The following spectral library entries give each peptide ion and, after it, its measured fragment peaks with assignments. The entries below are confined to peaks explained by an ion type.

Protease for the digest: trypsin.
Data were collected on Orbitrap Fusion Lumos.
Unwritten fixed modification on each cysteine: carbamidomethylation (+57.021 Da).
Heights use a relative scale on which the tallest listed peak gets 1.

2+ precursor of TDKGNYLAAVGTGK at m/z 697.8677
1050.558, 0.56 <y11> / 1033.534, 0.09 <b10> / 1032.549, 0.06 <y11-H2O> / 993.538, 0.17 <y10> / 934.463, 0.11 <b9> / 879.494, 0.19 <y9> / 863.425, 0.08 <b8> / 775.368, 0.07 <b7-NH3> / 716.431, 0.32 <y8> / 689.361, 0.12 <p-NH3^2>
688.857, 0.10 <p-H2O^2> / 679.309, 0.08 <b6> / 662.281, 0.04 <b6-NH3> / 647.343, 0.09 <y13^2> / 603.346, 0.33 <y7> / 589.832, 0.43 <y12^2> / 581.314, 0.06 <y12-NH3^2> / 580.826, 0.06 <y12-H2O^2> / 532.311, 0.23 <y6> / 516.244, 0.08 <b5>
499.216, 0.06 <b5-NH3> / 461.272, 0.30 <y5> / 402.198, 0.09 <b4> / 384.189, 0.07 <b4-H2O> / 362.204, 0.56 <y4> / 345.176, 0.06 <b3> / 344.193, 0.11 <y4-H2O> / 335.135, 0.07 <int GNY> / 327.168, 0.07 <b3-H2O> / 305.182, 0.16 <y3>
244.129, 0.11 <int DK> / 217.081, 0.08 <b2> / 204.134, 0.31 <y2> / 189.086, 0.05 <a2> / 187.108, 0.09 <y2-NH3> / 186.123, 0.07 <y2-H2O> / 147.112, 0.15 <y1> / 136.076, 0.08 <immonium Y> / 130.086, 0.08 <y1-NH3> / 129.102, 1.00 <y1-H2O>
Assignment confidence: 99%

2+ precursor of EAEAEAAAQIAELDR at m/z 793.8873
1257.653, 0.37 <y12> / 1186.605, 0.55 <y11> / 1057.565, 0.98 <y10> / 986.530, 1.00 <y9> / 915.492, 0.85 <y8> / 844.450, 0.26 <y7> / 716.392, 0.30 <y6> / 603.310, 0.31 <y5> / 532.275, 0.15 <y4> / 403.230, 0.20 <y3>
401.167, 0.15 <b4> / 383.157, 0.40 <b4-H2O> / 330.130, 0.32 <b3> / 313.187, 0.47 <int AQI> / 312.119, 0.35 <b3-H2O> / 272.125, 0.31 <int AEA> / 254.113, 0.17 <int AEA-H2O> / 242.148, 0.12 <int QI> / 214.118, 0.15 <int AAA> / 201.087, 0.68 <b2>
185.127, 0.17 <int IA> / 183.076, 0.36 <b2-H2O> / 175.118, 0.74 <y1> / 173.091, 0.26 <a2> / 158.091, 0.13 <y1-NH3> / 157.133, 0.12 <int IA-CO>
Assignment confidence: 99%

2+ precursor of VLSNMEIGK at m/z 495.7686
891.459, 0.24 <y8> / 874.439, 0.02 <y8-NH3> / 873.447, 0.05 <y8-H2O> / 778.376, 1.00 <y7> / 761.353, 0.05 <y7-NH3> / 760.367, 0.03 <y7-H2O> / 691.344, 0.11 <y6> / 674.320, 0.03 <b6> / 577.302, 0.11 <y5> / 462.166, 0.30 <int SNME>
446.261, 0.09 <y4> / 428.251, 0.04 <y4-H2O> / 375.134, 0.05 <int NME> / 374.174, 0.02 <int MEI> / 333.123, 0.10 <int SNM> / 317.219, 0.26 <y3> / 315.167, 0.02 <int LSN> / 261.090, 0.07 <int ME> / 246.091, 0.03 <int NM> / 213.160, 0.25 <b2>
204.134, 0.19 <y2> / 202.082, 0.11 <int SN> / 201.124, 0.04 <int LS> / 186.124, 0.03 <y2-H2O> / 185.165, 0.92 <a2> / 173.129, 0.04 <int LS-CO> / 147.113, 0.11 <y1> / 130.086, 0.06 <y1-NH3> / 129.102, 0.16 <y1-H2O> / 104.053, 0.02 <immonium M>
102.055, 0.04 <immonium E>
Assignment confidence: 99%

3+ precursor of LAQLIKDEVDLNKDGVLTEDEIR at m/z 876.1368
1616.796, 0.11 <y14> / 1501.782, 0.12 <y13> / 1388.700, 0.20 <y12> / 1274.657, 0.22 <y11> / 1146.563, 0.90 <y10> / 1125.601, 0.17 <b10> / 1101.068, 0.12 <y19^2> / 1044.534, 0.21 <y18^2> / 1031.534, 1.00 <y9> / 980.470, 0.12 <y17^2>
974.506, 0.18 <y8> / 858.436, 0.12 <y15^2> / 762.358, 0.72 <y6> / 744.348, 0.08 <y6-H2O> / 661.315, 0.14 <y5> / 637.837, 0.10 <y11^2> / 532.273, 0.15 <y4> / 426.270, 0.33 <b4> / 417.245, 0.21 <y3> / 313.187, 0.62 <b3>
288.203, 0.28 <y2> / 245.075, 0.08 <int DE> / 244.130, 0.09 <int KD> / 242.149, 0.14 <int QL> / 227.175, 0.12 <int LI> / 214.155, 0.11 <int QL-CO> / 213.160, 0.11 <int VL> / 200.102, 0.11 <int AQ> / 199.180, 0.14 <int LI-CO> / 185.165, 0.11 <int VL-CO>
185.128, 0.15 <b2> / 175.118, 0.27 <y1> / 157.133, 0.10 <a2>
Assignment confidence: 99%